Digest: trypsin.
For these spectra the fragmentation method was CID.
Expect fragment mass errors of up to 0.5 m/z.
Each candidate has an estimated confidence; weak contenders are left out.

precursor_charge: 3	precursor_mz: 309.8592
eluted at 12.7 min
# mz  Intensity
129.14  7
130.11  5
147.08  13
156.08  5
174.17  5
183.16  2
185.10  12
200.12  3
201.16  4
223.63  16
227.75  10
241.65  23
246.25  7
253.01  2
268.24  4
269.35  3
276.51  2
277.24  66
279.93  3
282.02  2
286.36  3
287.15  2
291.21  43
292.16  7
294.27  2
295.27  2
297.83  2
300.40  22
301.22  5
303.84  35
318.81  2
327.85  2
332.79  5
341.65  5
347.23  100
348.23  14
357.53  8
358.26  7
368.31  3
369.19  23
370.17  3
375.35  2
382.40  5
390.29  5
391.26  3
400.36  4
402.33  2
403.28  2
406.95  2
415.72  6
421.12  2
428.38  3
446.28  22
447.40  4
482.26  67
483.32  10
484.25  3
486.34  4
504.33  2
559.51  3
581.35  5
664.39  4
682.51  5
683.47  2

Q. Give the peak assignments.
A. y1 at 147.08, y2 at 246.25, y3 at 347.23, y4 at 446.28, y4^2 at 223.63, y5 at 559.51, y7^2 at 415.72, b3 at 369.19, b3^2 at 185.10, b4 at 482.26, b4^2 at 241.65, b5 at 581.35, b5^2 at 291.21, b6 at 682.51, b6^2 at 341.65, y1-H2O at 129.14, b6-H2O at 664.39, prec-H2O^3 at 303.84, b3 13C at 370.17, y4 13C at 447.40, b4 13C at 483.32, b6 13C at 683.47

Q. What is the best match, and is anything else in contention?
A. PRDIVTVK (99%)

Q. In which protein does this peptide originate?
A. Dihydroxy-acid dehydratase (ilvD, P51785), residues 249 to 256.